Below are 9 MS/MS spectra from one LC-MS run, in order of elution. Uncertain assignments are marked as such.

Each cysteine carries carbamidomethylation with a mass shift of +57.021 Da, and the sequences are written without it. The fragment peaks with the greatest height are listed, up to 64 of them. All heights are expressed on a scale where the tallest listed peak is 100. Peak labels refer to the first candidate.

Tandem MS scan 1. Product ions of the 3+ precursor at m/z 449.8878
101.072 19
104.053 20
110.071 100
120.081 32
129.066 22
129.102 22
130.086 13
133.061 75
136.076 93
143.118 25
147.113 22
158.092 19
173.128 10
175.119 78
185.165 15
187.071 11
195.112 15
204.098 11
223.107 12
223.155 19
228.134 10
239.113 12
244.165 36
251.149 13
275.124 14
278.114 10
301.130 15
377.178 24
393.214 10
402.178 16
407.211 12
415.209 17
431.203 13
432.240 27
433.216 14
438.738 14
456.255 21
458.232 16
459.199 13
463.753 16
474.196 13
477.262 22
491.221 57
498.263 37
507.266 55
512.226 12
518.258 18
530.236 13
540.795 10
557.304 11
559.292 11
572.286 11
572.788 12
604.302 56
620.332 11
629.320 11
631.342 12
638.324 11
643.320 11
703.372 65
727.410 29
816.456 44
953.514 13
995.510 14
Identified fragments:
104.05: Imm-M
110.07: Imm-H
133.06: y1
187.07: y2-NH3
204.10: y2
275.12: b2
407.21: b7++
463.75: b8++
498.26: b9-H2O++
507.27: b9++
572.79: b10++
995.51: b9-H2O
Likeliest peptide: HHDRPGLLSMAN - 90%
Specificity: one end was not made by the enzyme

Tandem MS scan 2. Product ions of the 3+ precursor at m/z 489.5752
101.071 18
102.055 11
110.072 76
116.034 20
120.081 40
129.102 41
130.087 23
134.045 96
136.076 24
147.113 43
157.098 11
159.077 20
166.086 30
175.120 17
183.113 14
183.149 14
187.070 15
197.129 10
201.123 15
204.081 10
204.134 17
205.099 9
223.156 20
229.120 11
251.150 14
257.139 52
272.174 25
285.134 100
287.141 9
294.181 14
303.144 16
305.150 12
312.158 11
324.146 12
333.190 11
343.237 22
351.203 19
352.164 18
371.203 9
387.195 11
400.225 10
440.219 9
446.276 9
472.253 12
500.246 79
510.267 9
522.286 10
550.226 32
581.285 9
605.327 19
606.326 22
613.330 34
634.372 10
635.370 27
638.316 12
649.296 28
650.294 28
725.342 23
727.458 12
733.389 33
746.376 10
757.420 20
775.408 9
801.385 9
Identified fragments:
102.06: Imm-E
110.07: Imm-H
116.03: y1-H2O
134.05: y1
159.08: a2
187.07: b2
387.20: b7-H2O++
510.27: b9++
Likeliest peptide: GEEHKPLLDASGVD - 35%

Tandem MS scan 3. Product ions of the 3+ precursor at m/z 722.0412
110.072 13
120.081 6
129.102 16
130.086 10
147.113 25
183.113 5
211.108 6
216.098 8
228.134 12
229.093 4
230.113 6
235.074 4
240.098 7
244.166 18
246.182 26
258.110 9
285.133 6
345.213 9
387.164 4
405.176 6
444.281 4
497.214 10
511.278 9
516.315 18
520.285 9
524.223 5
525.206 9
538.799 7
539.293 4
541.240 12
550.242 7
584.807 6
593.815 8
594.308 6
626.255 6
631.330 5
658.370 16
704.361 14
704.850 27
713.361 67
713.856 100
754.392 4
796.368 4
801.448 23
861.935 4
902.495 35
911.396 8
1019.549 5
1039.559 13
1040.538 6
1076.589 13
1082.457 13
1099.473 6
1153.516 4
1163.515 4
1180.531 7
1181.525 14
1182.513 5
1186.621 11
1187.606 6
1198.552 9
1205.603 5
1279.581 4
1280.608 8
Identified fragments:
110.07: Imm-H
129.10: y1-H2O
130.09: y1-NH3
147.11: y1
211.11: b2-NH3
228.13: b2
244.17: y2
345.21: y3
444.28: y4
538.80: y10++
594.31: y11-H2O++
1076.59: y10
1187.61: y11-H2O
Likeliest peptide: LNNTSQTSLEGPNNHIVTPK - 90%
Specificity: one end was not made by the enzyme

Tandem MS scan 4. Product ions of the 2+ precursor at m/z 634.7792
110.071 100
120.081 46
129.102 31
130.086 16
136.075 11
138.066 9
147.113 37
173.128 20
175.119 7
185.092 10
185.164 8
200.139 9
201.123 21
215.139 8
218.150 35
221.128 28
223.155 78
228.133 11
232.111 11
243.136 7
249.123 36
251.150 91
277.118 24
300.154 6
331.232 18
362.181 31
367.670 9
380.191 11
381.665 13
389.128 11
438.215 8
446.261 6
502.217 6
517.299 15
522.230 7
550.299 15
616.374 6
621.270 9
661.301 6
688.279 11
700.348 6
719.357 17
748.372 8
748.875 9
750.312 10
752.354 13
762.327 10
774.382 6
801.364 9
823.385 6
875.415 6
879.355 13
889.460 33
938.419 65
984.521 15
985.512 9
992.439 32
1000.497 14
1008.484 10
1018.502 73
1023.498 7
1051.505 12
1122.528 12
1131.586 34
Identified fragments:
120.08: Imm-F
129.10: y1-H2O
130.09: y1-NH3
147.11: y1
249.12: a2
277.12: b2
502.22: y4-H2O
621.27: y5
750.31: y6
879.36: y7
992.44: y8
Likeliest peptide: FELEETDEEK - 90%
Specificity: one end was not made by the enzyme

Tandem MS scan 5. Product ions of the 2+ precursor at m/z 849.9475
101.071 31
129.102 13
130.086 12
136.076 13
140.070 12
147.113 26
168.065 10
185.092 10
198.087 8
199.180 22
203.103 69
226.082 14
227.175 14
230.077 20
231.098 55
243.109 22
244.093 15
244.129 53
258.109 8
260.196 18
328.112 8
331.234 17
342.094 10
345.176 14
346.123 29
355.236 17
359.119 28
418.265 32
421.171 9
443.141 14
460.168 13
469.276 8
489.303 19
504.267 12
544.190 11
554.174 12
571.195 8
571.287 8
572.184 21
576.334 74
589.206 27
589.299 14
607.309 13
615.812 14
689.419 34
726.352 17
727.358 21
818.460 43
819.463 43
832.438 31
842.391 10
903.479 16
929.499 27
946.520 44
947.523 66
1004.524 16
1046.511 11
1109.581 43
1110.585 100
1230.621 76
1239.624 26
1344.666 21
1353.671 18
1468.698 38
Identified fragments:
101.07: Imm-Q
129.10: y1-H2O
130.09: y1-NH3
147.11: y1
199.18: a2
227.18: b2
355.24: b3
469.28: b4
504.27: y4
615.81: y11++
832.44: y7
903.48: y8
1004.52: y9
1230.62: y11
1344.67: y12
Likeliest peptide: LLQNPETASQIDIEK - 98%
Specificity: one end was not made by the enzyme

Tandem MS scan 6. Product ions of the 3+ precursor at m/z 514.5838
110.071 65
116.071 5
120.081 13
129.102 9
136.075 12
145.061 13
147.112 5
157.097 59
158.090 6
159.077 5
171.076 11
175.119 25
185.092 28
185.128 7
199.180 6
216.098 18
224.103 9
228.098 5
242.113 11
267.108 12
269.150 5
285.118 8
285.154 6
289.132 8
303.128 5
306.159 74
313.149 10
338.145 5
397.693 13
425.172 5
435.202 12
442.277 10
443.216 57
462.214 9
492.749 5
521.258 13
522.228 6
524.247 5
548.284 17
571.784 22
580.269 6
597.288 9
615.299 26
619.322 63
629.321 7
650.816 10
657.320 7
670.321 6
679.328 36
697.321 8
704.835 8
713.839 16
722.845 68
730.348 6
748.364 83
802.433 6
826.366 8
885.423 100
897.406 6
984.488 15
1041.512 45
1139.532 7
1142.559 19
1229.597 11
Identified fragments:
110.07: Imm-H
145.06: SG internal
157.10: a2
158.09: y1-NH3
159.08: AS internal
175.12: y1
185.09: b2
185.13: AL internal
216.10: SGA internal
224.10: b3-H2O
242.11: b3
267.11: HE internal
285.15: a4
289.13: y2-NH3
303.13: SGAS internal
306.16: y2
313.15: b4
338.15: HEA internal
397.69: b9++
435.20: y3
443.22: y7++
462.21: b10++
492.75: y8++
521.26: y9++
548.28: y4
571.78: y10++
615.30: y11++
619.32: y5
629.32: a8
650.82: y12++
657.32: b8
670.32: y13-H2O++
679.33: y13++
713.84: y14-H2O++
722.85: y14++
730.35: y6-H2O
748.36: y6
885.42: y7
984.49: y8
1041.51: y9
1142.56: y10
1229.60: y11
Likeliest peptide: PSGASTGVHEALEMR - 99%
Protein: Enolase 1 (ENO1, P00924); Taxon: Saccharomyces cerevisiae; Specificity: one end was not made by the enzyme

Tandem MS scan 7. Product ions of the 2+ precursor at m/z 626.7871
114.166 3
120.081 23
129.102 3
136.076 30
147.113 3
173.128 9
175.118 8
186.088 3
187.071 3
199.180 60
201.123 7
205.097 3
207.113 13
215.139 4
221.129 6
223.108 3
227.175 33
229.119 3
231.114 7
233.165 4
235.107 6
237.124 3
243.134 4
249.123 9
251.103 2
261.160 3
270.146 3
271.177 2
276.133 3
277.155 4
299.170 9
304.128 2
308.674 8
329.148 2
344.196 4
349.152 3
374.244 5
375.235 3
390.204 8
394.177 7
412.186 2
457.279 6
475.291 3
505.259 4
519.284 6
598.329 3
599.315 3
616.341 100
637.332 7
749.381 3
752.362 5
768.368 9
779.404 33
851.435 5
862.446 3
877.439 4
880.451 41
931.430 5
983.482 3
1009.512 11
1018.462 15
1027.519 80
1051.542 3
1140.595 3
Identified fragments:
120.08: Imm-F
136.08: Imm-Y
175.12: y1
207.11: a2
235.11: b2
271.18: y2-NH3
304.13: b3-H2O
375.24: y3
637.33: y5
768.37: y6
931.43: y7
1018.46: y8
Likeliest peptide: AYSYMFDSLR - 90%
Specificity: one end was not made by the enzyme

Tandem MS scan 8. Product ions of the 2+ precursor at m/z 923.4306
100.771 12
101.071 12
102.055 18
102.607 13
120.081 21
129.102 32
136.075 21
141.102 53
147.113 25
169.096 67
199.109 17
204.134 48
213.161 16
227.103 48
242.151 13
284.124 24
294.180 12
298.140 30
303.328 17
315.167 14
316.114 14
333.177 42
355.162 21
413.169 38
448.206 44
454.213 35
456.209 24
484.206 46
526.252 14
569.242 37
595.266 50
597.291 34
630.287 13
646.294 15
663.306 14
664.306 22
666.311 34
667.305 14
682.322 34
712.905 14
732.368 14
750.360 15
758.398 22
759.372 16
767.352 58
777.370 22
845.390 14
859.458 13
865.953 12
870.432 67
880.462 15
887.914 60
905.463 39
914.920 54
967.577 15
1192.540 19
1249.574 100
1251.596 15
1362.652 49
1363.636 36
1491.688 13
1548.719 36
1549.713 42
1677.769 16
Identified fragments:
101.07: Imm-Q
102.06: Imm-E
120.08: Imm-F
129.10: y1-H2O
141.10: a2
147.11: y1
169.10: b2
199.11: PE-CO internal
204.13: y2
227.10: PE internal
242.15: LQ internal
284.12: PEG internal
298.14: b3
315.17: y3-H2O
316.11: EGE internal
333.18: y3
355.16: b4
413.17: PEGE internal
448.21: y4
456.21: a5
484.21: b5
526.25: PEGEL internal
595.27: y5
597.29: b6
666.31: y6
767.35: y7
887.91: y17++
914.92: prec-NH3++
1192.54: y11
1249.57: y12
1251.60: b13
1362.65: y13
1491.69: y14
1548.72: y15
1549.71: y15 isotope
1677.77: y16
Likeliest peptide: APEGELGD[Dehydrated]SLQTAFDEGK - 55%; else APEGELGDS[Dehydrated]LQTAFDEGK - 35%
These differ only in where the modification sits.

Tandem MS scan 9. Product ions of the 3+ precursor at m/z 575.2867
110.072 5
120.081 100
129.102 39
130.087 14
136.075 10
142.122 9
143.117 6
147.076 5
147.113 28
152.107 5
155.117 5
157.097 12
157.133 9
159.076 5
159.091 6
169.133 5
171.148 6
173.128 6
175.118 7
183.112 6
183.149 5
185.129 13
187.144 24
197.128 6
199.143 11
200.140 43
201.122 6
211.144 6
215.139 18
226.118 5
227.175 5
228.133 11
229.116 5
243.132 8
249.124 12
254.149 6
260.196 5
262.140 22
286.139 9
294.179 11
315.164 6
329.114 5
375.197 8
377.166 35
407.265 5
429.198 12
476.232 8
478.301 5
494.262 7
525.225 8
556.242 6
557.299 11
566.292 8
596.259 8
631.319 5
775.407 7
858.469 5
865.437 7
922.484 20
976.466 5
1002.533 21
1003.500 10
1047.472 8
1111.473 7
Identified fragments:
110.07: Imm-H
129.10: y1-H2O
130.09: y1-NH3
136.08: Imm-Y
147.11: y1
187.14: a2
197.13: b2-H2O
215.14: b2
254.15: b3-H2O
494.26: y4
556.24: y9++
631.32: y5
1111.47: y9
Likeliest peptide: LTGVELADMYHSLM[Oxidation]K - 80%

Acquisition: The enzyme used for digestion was trypsin. Fragmentation was done with HCD.